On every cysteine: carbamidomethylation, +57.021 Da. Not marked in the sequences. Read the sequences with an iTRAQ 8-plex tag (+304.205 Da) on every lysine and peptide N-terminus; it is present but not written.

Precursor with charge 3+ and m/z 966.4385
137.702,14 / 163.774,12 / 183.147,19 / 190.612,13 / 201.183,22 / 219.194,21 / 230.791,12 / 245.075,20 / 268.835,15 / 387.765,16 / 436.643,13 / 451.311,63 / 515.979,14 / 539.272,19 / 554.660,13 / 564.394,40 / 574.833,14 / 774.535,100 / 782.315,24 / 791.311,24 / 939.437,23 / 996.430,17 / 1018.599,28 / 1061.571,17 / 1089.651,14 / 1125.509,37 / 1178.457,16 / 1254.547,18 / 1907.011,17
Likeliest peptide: SM[Oxidation]LGDDGEET[Phospho]EDEADEPLLK
ID confidence: 99%
Competing matches: none
PTMs: oxidation on M2 and phosphorylation on T10; Formula: C103[13C]14H190N27[15N]2O51PS; Theoretical neutral mass: 2896.3034 Da; Precursor error: -3.4 ppm; Share of listed intensity explained: 59%; Cleavages seen: 10 of 19; Observed mass: 2896.294 Da; Residues whose order the peaks leave open: S1-M2, L3-D6, T10-E13, D15-E16, P17-L18
Ions assigned:
245.075  int(ED)
387.765  y4++
451.311  y1
539.272  b2
564.394  y2
774.535  y4
939.437  b6
996.430  b7
1018.599  y6
1089.651  y7
1125.509  b8
1254.547  b9

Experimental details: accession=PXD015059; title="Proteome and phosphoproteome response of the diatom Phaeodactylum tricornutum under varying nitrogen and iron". Sample: Phaeodactylum tricornutum. The sample: material: cells; fraction: fraction 2. What were the spectra measured on? LTQ Orbitrap Velos.